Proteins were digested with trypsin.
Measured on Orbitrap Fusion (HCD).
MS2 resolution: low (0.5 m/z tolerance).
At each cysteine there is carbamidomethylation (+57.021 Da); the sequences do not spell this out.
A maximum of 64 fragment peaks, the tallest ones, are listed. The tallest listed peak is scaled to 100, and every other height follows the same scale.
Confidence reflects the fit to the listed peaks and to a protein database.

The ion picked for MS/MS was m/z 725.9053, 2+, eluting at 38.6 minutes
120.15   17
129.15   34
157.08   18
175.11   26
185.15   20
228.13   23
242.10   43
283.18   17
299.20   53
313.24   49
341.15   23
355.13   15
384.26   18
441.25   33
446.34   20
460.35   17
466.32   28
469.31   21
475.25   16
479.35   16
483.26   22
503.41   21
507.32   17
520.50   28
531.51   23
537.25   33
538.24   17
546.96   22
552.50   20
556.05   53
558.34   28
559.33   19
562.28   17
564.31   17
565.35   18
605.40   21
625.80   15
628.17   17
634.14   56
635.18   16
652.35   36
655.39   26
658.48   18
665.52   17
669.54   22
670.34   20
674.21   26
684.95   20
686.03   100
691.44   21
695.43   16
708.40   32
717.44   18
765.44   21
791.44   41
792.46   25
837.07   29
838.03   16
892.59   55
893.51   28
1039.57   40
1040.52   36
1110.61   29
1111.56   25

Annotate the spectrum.
Imm-F at 120.15, y1-H2O or a2 at 157.08, y1 at 175.11, b2 at 185.15, b3 at 242.10, a4 at 313.24, b4 at 341.15, a5 at 384.26, y4 at 475.25, y10^2 at 520.50, y11^2 at 556.05, b6 at 559.33, y12^2 at 605.40, y13^2 at 634.14, y14^2 at 669.54, y8 at 791.44, y8 13C at 792.46, y9 at 892.59, y9 13C at 893.51, y10 at 1039.57, y11 at 1110.61, y11 13C at 1111.56

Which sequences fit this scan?
IAGVAFTGSTATAKR (almost certain)